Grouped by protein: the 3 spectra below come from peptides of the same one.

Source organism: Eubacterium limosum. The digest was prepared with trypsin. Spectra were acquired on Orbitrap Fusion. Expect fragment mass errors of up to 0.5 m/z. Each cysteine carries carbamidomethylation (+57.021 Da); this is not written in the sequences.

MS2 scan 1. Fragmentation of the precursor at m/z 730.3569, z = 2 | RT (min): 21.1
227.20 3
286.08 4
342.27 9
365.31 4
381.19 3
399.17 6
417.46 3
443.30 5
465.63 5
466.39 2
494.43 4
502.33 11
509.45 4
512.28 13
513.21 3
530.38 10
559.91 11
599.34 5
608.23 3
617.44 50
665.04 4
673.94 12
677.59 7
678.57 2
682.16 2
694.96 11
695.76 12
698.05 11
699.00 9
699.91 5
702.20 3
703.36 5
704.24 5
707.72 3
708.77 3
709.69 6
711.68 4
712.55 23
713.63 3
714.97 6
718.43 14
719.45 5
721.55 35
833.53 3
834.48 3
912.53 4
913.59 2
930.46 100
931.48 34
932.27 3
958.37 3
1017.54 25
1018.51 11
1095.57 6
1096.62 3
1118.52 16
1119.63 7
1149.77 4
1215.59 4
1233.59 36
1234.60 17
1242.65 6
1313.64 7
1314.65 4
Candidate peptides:
* IIDTSPDSEHFAK (high, 99%)
Labelled peaks: b2 (227.20); b3 (342.27); y3 (365.31); b4 (443.30); y4 (502.33); y9^2+ (509.45); b5-18 (512.28); b5-18 isotope (513.21); b5 (530.38); y10^2+ (559.91); a6 (599.34); y11^2+ (617.44); y12^2+ (673.94); y6 (718.43); y6 isotope (719.45); prec-18^2+ (721.55); y7 (833.53); y8-18 (912.53); y8-18 isotope (913.59); y8 (930.46); y8 isotope (931.48); b9 (958.37); y9 (1017.54); y9 isotope (1018.51); b10 (1095.57); b10 isotope (1096.62); y10 (1118.52); y10 isotope (1119.63); y11-18 (1215.59); y11 (1233.59); y11 isotope (1234.60); b11 (1242.65); b12 (1313.64); b12 isotope (1314.65)

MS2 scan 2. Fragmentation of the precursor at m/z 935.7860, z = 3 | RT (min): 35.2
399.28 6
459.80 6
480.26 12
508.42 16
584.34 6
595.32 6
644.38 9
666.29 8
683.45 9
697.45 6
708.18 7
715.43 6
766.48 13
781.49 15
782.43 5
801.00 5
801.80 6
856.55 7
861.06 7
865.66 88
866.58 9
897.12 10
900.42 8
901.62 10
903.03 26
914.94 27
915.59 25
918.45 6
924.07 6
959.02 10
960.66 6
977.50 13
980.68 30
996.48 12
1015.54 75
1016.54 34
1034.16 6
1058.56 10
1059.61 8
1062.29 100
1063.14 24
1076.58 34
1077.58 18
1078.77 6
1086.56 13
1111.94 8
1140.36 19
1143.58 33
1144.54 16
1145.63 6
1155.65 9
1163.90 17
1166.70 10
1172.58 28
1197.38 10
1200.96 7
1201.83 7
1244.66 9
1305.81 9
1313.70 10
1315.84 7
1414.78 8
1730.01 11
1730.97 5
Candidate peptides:
* VPDTNGVYMVPAFTGLGAPHWDAYAR (high, 99%)
Labelled peaks: y7^2+ (459.80); y4 (480.26); y8^2+ (508.42); b6 (584.34); y5 (595.32); b7-17 (666.29); b7 (683.45); y13^2+ (708.18); b15-18^2+ (766.48); y6 or y14^2+ (781.49); y16-18^2+ (856.55); y16^2+ (865.66); y7-18 (900.42); y25^3+ (903.03); y17^2+ (914.94); y7 (918.45); b9 (977.50); y18^2+ (980.68); y8 (1015.54); y8 isotope (1016.54); b10-18 (1058.56); b10-18 isotope (1059.61); y19^2+ (1062.29); b10 (1076.58); b10 isotope (1077.58); y9 (1086.56); y20^2+ (1111.94); y21^2+ (1140.36); y10 (1143.58); y10 isotope (1144.54); b11-18 (1155.65); b22^2+ (1163.90); y22^2+ (1197.38); b12 (1244.66); y12 (1313.70); y13 (1414.78); y16 (1730.01); y16 isotope (1730.97)

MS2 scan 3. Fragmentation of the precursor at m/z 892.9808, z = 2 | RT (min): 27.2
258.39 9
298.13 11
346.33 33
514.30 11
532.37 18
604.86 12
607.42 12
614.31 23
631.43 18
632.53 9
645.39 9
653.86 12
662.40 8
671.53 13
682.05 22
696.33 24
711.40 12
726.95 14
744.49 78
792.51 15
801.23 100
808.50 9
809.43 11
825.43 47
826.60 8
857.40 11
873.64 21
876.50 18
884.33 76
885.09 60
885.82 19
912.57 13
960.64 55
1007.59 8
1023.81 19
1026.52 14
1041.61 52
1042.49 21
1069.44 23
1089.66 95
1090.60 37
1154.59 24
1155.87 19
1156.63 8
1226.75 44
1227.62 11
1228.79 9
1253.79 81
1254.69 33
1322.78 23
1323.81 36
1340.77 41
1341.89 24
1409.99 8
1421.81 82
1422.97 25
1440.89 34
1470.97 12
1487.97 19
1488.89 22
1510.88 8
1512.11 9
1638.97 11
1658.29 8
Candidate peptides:
* AILFNHESEIVSVAQK (high, 99%)
Labelled peaks: y3 (346.33); y5-18 (514.30); y5 (532.37); y11-18^2+ (604.86); y6 (631.43); y6 isotope (632.53); b6 (696.33); y7 or y13^2+ (744.49); y14^2+ (801.23); b7-17 (808.50); b7 (825.43); b7 isotope (826.60); y8 (873.64); prec-18^2+ (884.33); b8 (912.57); y9 (960.64); b9 (1041.61); b9 isotope (1042.49); y10 (1089.66); y10 isotope (1090.60); b10 (1154.59); y11 (1226.75); y11 isotope (1227.62); b11 (1253.79); b11 isotope (1254.69); b12-18 or y12-18 (1322.78); y12 (1340.77); y12 isotope (1341.89); b13-18 (1421.81); b13-18 isotope (1422.97); y13 (1487.97); y13 isotope (1488.89); b14 (1510.88); b15 (1638.97)

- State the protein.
  Glycerol kinase (glpK, A0AAC9W3D5).

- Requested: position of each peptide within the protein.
  AILFNHESEIVSVAQK (18-33), IIDTSPDSEHFAK (320-332), VPDTNGVYMVPAFTGLGAPHWDAYAR (334-359).

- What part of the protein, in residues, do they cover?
  They cover 55 of 498 residues (11%).